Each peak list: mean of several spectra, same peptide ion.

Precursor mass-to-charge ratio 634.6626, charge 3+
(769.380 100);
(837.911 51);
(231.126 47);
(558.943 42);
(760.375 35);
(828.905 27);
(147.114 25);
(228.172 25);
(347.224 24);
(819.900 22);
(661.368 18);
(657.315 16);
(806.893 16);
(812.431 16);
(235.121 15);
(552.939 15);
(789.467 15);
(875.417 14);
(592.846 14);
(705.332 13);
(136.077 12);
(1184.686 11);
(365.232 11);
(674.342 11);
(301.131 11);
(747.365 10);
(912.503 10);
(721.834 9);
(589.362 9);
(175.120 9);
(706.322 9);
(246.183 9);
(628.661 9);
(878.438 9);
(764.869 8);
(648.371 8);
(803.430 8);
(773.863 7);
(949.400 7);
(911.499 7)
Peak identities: y1 (147.114), y2 (246.183), y3 (347.224), y5 (589.362), y14^2 (769.380), y15^2 (837.911), y15^3 (558.943), b2 (228.172), b3 (365.232), b12^2 (657.315), b13^2 (721.834), b15^2 (828.905), b16^2 (878.438), y14-H2O^2 (760.375), b15-H2O^2 (819.900), parent-H2O^3 (628.661), internal HP (235.121)
Peptide candidates: {"VKHPSEIVNVGDEITVK plus a potassium ion in place of a proton (+37.956 Da), site not determined": "90%"}
Species: Escherichia coli

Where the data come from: The sample under study is from Escherichia coli. Peptide fragmentation: HCD.